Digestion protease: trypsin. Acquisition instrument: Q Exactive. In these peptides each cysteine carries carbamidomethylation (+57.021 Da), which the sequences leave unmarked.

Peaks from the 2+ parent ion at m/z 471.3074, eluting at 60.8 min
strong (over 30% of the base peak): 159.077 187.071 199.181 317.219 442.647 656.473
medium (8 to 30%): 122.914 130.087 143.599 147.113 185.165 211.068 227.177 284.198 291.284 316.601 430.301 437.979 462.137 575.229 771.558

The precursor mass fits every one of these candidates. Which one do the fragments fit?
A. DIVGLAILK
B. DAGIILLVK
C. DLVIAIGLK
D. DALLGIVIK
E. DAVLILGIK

Answer: E (DAVLILGIK).

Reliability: very high
Identified fragments: 130.087 [y1-NH3], 147.113 [y1], 159.077 [a2], 187.071 [b2], 199.181 [int(LI-CO)], 227.177 [int(LI)], 284.198 [int(AVL)], 317.219 [y3], 430.301 [y4], 656.473 [y6]